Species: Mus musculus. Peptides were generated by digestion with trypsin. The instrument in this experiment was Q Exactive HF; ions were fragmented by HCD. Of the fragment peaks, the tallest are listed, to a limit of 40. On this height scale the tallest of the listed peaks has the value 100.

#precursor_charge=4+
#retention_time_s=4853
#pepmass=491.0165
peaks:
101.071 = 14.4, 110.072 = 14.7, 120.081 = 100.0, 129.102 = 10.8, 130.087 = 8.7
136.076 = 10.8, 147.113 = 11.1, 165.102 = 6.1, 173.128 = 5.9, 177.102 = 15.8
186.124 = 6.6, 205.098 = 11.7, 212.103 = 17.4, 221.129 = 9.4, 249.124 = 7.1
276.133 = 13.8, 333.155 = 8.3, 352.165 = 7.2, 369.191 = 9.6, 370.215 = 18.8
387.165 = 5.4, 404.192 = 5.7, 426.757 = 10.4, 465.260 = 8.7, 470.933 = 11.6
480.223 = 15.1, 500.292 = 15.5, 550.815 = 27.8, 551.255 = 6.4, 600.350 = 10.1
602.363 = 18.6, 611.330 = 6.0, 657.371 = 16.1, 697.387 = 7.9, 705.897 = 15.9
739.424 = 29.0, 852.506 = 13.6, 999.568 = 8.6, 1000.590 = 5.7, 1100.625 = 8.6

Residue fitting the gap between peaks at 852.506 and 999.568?
The gap equals 147.062 and corresponds to phenylalanine (F), which has a residue mass of 147.068.

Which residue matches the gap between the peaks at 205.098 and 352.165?
The gap equals 147.067 and corresponds to phenylalanine (F), which has a residue mass of 147.068.

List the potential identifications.
FGFQAPNVTFLHGRIEK
Assignment confidence: 0.99
Other contenders: nothing close

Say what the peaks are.
- immonium F, 120.081
- y6, 739.424
- y9^2+, 550.815
- y6^2+, 370.215
- y5, 602.363
- PN internal, 212.103
- y11^2+, 657.371
- y12^2+, 705.897
- a2, 177.102
- y8^2+, 500.292
- b4, 480.223
- immonium H, 110.072
- immonium Q, 101.071
- FQ internal, 276.133
- y7, 852.506
- b2, 205.098
- y12^3+, 470.933
- y1, 147.113
- y1-18, 129.102
- y7^2+, 426.757
- y10^2+, 600.350
- TF-28 internal, 221.129
- y1-17, 130.087
- y9, 1100.625
- y8, 999.568
- GFQ internal, 333.155
- y12-17^2+, 697.387
- b3, 352.165
- TF internal, 249.124
- GFQA internal, 404.192

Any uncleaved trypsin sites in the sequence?
1 found, after R14.

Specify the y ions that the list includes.
y1, y5, y6, y7, y8, y9, y10, y11 and y12.

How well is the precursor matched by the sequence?
The error is +2.5 ppm relative to the theoretical m/z of 491.0153.

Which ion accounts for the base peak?
What appears at m/z 120.081 is immonium F, namely the immonium ion of phenylalanine.